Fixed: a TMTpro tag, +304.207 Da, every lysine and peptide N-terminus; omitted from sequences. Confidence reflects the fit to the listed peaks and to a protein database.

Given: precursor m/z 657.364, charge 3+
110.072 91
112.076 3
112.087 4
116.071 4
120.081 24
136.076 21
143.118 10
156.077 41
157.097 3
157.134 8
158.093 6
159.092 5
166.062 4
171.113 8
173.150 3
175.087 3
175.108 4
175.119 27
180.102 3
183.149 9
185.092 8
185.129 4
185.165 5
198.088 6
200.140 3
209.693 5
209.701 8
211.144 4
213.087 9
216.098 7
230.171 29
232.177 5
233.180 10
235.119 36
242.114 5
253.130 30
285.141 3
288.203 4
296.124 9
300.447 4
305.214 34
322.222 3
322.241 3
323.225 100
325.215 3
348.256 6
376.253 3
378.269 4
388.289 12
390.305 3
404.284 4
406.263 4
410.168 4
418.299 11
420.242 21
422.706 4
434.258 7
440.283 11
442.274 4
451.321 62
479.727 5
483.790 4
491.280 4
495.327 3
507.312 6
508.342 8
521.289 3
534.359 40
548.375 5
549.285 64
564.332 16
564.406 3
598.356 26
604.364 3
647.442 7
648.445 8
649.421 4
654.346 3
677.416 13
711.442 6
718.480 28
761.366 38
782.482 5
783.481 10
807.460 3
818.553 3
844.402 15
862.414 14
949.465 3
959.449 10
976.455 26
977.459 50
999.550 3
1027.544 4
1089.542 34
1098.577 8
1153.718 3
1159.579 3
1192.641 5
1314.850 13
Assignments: y(1) +K 451.321, y(2) +M[Oxidation] 598.356, y(3) +L 711.442, y(4) +A 782.482, b(1) +D 420.242, b(2) +E 549.285, b(4) +PD 761.366, b(5) +T 862.414, b(6) +N 976.455, b(7) +L 1089.542, y(2)-CH4SO 534.359, y(3)-CH4SO 647.442, y(4)-CH4SO 718.480, b(5)-H2O 844.402, a(2) 521.289, intact tag 305.214
Rank 1: DEPDTNLVALM[Oxidation]K
Conf.: 99%
Modifications: oxidation on M11; Elemental formula: C73[13C]14H146N16[15N]4O28S; Monoisotopic mass: 1969.0687 Da; Share of listed intensity explained: 33%; Bond coverage: 10 of 11; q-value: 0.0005; Protein match: Activator of 90 kDa heat shock protein ATPase homolog 1 (AHSA1, O95433); Residues whose order the peaks leave open: P3-D4

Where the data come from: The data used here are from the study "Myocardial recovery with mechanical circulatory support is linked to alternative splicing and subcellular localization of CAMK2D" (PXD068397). Origin (species): Homo sapiens. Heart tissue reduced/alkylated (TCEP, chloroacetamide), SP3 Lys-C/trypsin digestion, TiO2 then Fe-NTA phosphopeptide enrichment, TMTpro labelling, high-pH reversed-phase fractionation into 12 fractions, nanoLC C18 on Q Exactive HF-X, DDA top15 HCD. Cleaved with trypsin. Recorded on Q Exactive HF-X. Multiply charged fragments may be listed at their singly charged m/z, since the data were charge-deconvoluted.